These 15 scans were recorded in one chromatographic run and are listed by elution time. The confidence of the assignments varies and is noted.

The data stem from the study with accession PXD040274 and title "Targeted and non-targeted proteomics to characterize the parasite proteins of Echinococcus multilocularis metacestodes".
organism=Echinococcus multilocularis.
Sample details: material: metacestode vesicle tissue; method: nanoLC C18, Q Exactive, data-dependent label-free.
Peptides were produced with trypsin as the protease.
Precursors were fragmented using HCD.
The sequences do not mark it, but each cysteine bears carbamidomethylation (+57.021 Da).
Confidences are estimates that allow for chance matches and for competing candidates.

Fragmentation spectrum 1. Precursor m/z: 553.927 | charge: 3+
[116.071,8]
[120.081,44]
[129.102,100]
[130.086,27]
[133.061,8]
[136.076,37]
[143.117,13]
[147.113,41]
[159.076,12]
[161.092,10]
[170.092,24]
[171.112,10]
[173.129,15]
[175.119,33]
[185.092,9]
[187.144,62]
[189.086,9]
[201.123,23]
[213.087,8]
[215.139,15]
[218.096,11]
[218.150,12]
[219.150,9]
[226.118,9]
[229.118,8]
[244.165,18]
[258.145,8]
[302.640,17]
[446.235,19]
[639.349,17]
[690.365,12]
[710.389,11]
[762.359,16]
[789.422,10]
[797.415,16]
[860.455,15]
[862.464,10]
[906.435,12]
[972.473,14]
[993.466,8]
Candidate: TGNSDVNPLDEHYAK, probability 80%; or anything else, probability 20%
Assigned peaks:
[116.071,8] [unassigned]
[120.081,44] [unassigned]
[129.102,100] [y1-H2O]
[130.086,27] [y1-NH3]
[133.061,8] [unassigned]
[136.076,37] [imm. Y]
[143.117,13] [unassigned]
[147.113,41] [y1]
[159.076,12] [b2]
[161.092,10] [unassigned]
[170.092,24] [unassigned]
[171.112,10] [unassigned]
[173.129,15] [unassigned]
[175.119,33] [unassigned]
[185.092,9] [unassigned]
[187.144,62] [unassigned]
[189.086,9] [unassigned]
[201.123,23] [y2-NH3]
[213.087,8] [unassigned]
[215.139,15] [unassigned]
[218.096,11] [unassigned]
[218.150,12] [y2]
[219.150,9] [unassigned]
[226.118,9] [unassigned]
[229.118,8] [unassigned]
[244.165,18] [unassigned]
[258.145,8] [unassigned]
[302.640,17] [unassigned]
[446.235,19] [unassigned]
[639.349,17] [unassigned]
[690.365,12] [unassigned]
[710.389,11] [unassigned]
[762.359,16] [unassigned]
[789.422,10] [unassigned]
[797.415,16] [unassigned]
[860.455,15] [unassigned]
[862.464,10] [unassigned]
[906.435,12] [unassigned]
[972.473,14] [y8]
[993.466,8] [unassigned]

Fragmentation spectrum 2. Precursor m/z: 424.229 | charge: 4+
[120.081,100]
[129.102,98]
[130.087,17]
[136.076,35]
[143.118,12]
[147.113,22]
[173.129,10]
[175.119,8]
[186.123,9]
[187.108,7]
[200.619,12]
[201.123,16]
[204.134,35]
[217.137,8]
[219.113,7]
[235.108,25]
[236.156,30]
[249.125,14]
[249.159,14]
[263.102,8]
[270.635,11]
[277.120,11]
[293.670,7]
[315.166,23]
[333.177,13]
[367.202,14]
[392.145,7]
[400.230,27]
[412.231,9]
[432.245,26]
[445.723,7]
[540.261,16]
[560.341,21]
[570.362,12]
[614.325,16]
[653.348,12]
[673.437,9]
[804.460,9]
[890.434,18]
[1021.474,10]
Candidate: unassigned

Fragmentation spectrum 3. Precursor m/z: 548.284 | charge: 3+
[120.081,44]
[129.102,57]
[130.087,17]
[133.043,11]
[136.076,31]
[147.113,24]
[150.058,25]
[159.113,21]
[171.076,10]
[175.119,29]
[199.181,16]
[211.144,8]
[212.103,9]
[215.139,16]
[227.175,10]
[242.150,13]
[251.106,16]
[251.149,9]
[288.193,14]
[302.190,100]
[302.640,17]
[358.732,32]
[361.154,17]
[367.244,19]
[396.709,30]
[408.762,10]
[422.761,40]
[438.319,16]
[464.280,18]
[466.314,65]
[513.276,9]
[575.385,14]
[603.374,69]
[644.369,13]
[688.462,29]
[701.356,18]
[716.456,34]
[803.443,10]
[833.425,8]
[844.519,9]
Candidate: VRLAGDM(+15.99)DHALPGFK, probability 20%; or LHPSCVLYAAPSTAR, probability 5%; or anything else, probability 75%
Assigned peaks for the first candidate:
[120.081,44] [b2-NH3++]
[129.102,57] [y1-H2O]
[130.087,17] [y1-NH3]
[133.043,11] [unassigned]
[136.076,31] [unassigned]
[147.113,24] [y1]
[150.058,25] [unassigned]
[159.113,21] [unassigned]
[171.076,10] [unassigned]
[175.119,29] [unassigned]
[199.181,16] [unassigned]
[211.144,8] [unassigned]
[212.103,9] [unassigned]
[215.139,16] [unassigned]
[227.175,10] [unassigned]
[242.150,13] [unassigned]
[251.106,16] [unassigned]
[251.149,9] [unassigned]
[288.193,14] [unassigned]
[302.190,100] [unassigned]
[302.640,17] [unassigned]
[358.732,32] [unassigned]
[361.154,17] [unassigned]
[367.244,19] [unassigned]
[396.709,30] [unassigned]
[408.762,10] [unassigned]
[422.761,40] [unassigned]
[438.319,16] [unassigned]
[464.280,18] [unassigned]
[466.314,65] [unassigned]
[513.276,9] [unassigned]
[575.385,14] [unassigned]
[603.374,69] [unassigned]
[644.369,13] [unassigned]
[688.462,29] [unassigned]
[701.356,18] [unassigned]
[716.456,34] [unassigned]
[803.443,10] [unassigned]
[833.425,8] [unassigned]
[844.519,9] [unassigned]

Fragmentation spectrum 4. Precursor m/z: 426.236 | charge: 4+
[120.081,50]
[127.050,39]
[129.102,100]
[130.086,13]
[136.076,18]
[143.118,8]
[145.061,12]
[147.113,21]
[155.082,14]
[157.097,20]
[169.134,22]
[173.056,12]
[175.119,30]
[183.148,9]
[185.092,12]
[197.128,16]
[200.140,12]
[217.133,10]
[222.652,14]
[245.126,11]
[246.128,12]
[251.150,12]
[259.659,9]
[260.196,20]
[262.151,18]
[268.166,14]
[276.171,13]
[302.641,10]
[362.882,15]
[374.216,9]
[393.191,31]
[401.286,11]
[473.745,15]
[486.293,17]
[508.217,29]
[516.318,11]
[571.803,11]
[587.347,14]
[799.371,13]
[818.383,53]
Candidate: none found

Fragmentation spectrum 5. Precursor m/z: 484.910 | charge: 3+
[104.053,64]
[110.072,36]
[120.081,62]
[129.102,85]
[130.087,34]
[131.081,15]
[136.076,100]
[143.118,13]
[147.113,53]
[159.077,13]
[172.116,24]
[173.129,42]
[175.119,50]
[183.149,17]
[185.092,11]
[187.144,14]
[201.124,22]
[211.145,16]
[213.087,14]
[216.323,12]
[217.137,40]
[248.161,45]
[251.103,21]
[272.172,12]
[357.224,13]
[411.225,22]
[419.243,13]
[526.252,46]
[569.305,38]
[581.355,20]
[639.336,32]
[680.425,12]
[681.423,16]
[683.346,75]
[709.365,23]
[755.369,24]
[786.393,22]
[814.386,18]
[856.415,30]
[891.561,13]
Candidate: no peptide assigned

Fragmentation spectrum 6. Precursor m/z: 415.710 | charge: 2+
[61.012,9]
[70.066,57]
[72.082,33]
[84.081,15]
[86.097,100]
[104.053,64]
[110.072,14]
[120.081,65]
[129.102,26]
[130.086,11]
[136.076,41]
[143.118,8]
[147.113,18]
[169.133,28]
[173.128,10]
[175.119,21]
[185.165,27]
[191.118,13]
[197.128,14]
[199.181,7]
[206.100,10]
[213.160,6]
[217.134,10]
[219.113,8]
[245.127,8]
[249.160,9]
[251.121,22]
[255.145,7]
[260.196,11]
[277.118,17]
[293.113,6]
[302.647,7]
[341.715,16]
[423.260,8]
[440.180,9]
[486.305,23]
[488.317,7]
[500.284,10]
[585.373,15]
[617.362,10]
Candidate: unassigned

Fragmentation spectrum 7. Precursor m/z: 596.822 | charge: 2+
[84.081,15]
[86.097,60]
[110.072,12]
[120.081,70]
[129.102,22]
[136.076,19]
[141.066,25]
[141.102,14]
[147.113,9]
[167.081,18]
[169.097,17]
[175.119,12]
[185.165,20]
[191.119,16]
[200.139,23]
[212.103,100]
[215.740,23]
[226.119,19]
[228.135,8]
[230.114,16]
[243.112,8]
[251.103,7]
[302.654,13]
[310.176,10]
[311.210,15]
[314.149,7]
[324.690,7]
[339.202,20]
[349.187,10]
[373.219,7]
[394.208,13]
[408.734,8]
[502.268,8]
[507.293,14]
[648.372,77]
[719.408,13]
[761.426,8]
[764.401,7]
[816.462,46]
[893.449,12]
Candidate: unassigned

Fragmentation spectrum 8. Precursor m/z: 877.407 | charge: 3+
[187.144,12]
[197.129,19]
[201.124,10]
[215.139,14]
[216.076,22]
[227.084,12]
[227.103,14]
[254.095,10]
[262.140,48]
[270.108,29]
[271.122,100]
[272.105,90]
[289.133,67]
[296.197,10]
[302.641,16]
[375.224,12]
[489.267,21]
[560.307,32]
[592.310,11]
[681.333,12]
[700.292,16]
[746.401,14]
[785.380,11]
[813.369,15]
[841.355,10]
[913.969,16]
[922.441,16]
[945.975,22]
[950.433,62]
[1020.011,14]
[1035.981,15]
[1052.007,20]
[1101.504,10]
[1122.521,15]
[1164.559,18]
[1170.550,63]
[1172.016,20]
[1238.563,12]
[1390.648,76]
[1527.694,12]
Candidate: no reliable match

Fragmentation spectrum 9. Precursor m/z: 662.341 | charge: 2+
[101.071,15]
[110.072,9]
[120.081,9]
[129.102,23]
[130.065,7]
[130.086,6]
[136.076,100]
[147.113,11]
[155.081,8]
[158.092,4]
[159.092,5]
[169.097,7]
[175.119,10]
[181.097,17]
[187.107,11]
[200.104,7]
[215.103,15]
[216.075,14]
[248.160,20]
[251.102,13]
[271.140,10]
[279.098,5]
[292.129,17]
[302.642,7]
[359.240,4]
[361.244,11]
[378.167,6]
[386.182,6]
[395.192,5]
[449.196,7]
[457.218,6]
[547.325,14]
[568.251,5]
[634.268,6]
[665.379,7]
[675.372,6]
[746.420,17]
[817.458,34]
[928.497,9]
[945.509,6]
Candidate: no reliable match

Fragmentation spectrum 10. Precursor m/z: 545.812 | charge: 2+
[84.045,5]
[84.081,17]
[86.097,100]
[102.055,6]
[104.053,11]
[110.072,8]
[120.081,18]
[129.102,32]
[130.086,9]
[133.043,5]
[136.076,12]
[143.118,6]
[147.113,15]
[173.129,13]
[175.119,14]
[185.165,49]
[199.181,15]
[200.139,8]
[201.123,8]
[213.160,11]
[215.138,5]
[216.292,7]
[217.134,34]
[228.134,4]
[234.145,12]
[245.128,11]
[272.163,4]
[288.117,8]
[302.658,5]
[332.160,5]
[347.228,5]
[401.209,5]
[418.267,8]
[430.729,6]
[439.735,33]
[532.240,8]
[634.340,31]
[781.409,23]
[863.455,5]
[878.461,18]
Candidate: VLPFSEALSK, probability 98%
Explained intensity: 82%
Assigned peaks:
[84.045,5] [imm. E-H2O]
[84.081,17] [imm. K-NH3]
[86.097,100] [imm. L/I]
[102.055,6] [imm. E]
[104.053,11] [unassigned]
[110.072,8] [unassigned]
[120.081,18] [imm. F]
[129.102,32] [y1-H2O]
[130.086,9] [y1-NH3]
[133.043,5] [unassigned]
[136.076,12] [unassigned]
[143.118,6] [unassigned]
[147.113,15] [y1]
[173.129,13] [internal-LS-CO]
[175.119,14] [unassigned]
[185.165,49] [a2]
[199.181,15] [unassigned]
[200.139,8] [unassigned]
[201.123,8] [internal-LS]
[213.160,11] [b2]
[215.138,5] [unassigned]
[216.292,7] [unassigned]
[217.134,34] [internal-PF-CO]
[228.134,4] [unassigned]
[234.145,12] [y2]
[245.128,11] [internal-PF]
[272.163,4] [internal-ALS]
[288.117,8] [internal-SEA]
[302.658,5] [unassigned]
[332.160,5] [internal-PFS]
[347.228,5] [y3]
[401.209,5] [unassigned]
[418.267,8] [y4]
[430.729,6] [y8-H2O++]
[439.735,33] [y8++]
[532.240,8] [internal-PFSEA]
[634.340,31] [y6]
[781.409,23] [y7]
[863.455,5] [unassigned]
[878.461,18] [y8]

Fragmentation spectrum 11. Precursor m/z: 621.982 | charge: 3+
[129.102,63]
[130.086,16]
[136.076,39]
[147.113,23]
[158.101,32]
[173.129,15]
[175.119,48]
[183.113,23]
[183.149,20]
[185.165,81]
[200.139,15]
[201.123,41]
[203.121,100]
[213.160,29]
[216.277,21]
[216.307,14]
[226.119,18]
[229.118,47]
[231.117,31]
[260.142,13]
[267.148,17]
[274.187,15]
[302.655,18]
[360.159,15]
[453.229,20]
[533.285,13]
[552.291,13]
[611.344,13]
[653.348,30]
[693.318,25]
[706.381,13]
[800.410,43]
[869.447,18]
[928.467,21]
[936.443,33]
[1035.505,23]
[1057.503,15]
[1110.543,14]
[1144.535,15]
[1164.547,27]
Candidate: no confident match

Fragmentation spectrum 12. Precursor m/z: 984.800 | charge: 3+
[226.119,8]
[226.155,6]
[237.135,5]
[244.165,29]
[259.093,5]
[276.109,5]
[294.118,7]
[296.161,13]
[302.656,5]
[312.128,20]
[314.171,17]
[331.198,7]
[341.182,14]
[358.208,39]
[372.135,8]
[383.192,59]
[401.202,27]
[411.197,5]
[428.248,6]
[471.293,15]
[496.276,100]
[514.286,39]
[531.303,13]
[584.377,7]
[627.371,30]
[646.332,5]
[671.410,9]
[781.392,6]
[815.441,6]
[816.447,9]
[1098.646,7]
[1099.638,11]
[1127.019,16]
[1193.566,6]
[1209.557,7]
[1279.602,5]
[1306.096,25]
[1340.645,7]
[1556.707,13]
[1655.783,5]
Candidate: VNKPFNPLLNETYECDRTDDLGWR, probability 60%; or anything else, probability 40%
Assigned peaks:
[226.119,8] [unassigned]
[226.155,6] [unassigned]
[237.135,5] [unassigned]
[244.165,29] [unassigned]
[259.093,5] [unassigned]
[276.109,5] [unassigned]
[294.118,7] [unassigned]
[296.161,13] [unassigned]
[302.656,5] [unassigned]
[312.128,20] [unassigned]
[314.171,17] [unassigned]
[331.198,7] [unassigned]
[341.182,14] [unassigned]
[358.208,39] [unassigned]
[372.135,8] [unassigned]
[383.192,59] [unassigned]
[401.202,27] [unassigned]
[411.197,5] [unassigned]
[428.248,6] [unassigned]
[471.293,15] [unassigned]
[496.276,100] [unassigned]
[514.286,39] [y4-NH3]
[531.303,13] [y4]
[584.377,7] [unassigned]
[627.371,30] [unassigned]
[646.332,5] [y5]
[671.410,9] [unassigned]
[781.392,6] [unassigned]
[815.441,6] [unassigned]
[816.447,9] [unassigned]
[1098.646,7] [unassigned]
[1099.638,11] [unassigned]
[1127.019,16] [y18++]
[1193.566,6] [unassigned]
[1209.557,7] [unassigned]
[1279.602,5] [unassigned]
[1306.096,25] [y21++]
[1340.645,7] [unassigned]
[1556.707,13] [unassigned]
[1655.783,5] [unassigned]

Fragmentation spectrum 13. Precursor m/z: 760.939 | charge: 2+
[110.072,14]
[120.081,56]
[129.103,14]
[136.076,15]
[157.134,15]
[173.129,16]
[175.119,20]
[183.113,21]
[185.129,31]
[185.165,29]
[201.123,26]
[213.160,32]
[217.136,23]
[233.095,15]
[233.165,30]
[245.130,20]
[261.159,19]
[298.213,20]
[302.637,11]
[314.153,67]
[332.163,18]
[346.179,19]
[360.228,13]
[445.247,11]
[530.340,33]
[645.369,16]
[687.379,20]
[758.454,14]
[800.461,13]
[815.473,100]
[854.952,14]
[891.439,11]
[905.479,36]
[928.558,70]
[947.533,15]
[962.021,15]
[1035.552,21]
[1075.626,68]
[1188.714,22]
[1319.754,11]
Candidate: VTMLFLGLDNIRK selected as M+1, probability 90%
Explained intensity: 69%
Assigned peaks:
[110.072,14] [unassigned]
[120.081,56] [imm. F]
[129.103,14] [y1-H2O]
[136.076,15] [unassigned]
[157.134,15] [unassigned]
[173.129,16] [a2]
[175.119,20] [unassigned]
[183.113,21] [b2-H2O]
[185.129,31] [unassigned]
[185.165,29] [unassigned]
[201.123,26] [b2]
[213.160,32] [unassigned]
[217.136,23] [internal-ML-CO]
[233.095,15] [internal-TM]
[233.165,30] [internal-LF-CO]
[245.130,20] [internal-ML]
[261.159,19] [internal-LF]
[298.213,20] [unassigned]
[302.637,11] [unassigned]
[314.153,67] [b3-H2O]
[332.163,18] [b3]
[346.179,19] [internal-TML]
[360.228,13] [unassigned]
[445.247,11] [b4]
[530.340,33] [y4]
[645.369,16] [y5]
[687.379,20] [b12++]
[758.454,14] [y6]
[800.461,13] [unassigned]
[815.473,100] [y7]
[854.952,14] [unassigned]
[891.439,11] [unassigned]
[905.479,36] [unassigned]
[928.558,70] [y8]
[947.533,15] [unassigned]
[962.021,15] [unassigned]
[1035.552,21] [unassigned]
[1075.626,68] [y9]
[1188.714,22] [y10]
[1319.754,11] [y11]

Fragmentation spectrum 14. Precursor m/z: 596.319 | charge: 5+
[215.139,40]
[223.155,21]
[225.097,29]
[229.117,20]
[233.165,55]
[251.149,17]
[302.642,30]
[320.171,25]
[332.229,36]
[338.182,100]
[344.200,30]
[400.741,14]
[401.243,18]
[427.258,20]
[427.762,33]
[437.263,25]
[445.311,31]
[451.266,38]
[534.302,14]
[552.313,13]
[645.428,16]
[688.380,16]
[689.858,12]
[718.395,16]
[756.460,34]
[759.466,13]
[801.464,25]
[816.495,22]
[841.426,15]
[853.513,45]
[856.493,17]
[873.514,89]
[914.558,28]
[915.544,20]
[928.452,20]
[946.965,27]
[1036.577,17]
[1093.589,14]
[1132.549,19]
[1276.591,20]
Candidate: unknown
Several fragments fit a peptide of similar m/z: TIISHIPDDRLIMSFGSGYGGNSLLGKK, 5+, precursor 596.12. Ions: b2 215.139, y3 332.229, y4 445.311, b5 552.313, y6 645.428, y8 816.495, y9 873.514, y10 1036.577

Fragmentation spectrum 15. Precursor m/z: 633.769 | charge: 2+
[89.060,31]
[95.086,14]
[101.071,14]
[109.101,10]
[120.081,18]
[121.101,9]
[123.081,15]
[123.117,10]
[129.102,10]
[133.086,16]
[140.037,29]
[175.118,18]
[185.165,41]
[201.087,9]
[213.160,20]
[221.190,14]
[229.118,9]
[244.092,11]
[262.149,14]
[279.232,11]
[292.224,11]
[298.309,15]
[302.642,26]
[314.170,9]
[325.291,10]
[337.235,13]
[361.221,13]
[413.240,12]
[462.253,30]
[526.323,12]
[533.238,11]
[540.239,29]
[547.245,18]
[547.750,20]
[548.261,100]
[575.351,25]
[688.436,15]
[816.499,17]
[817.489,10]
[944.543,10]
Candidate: unknown
Several fragments fit a peptide of similar m/z: IVEALIDQAQQLTLVSR, 3+, precursor 633.03. Ions: y1 175.118, b2 213.160, y2 262.149, y3 361.221, b4 413.240, b5 526.323, y5 575.351, y6 688.436, y7 816.499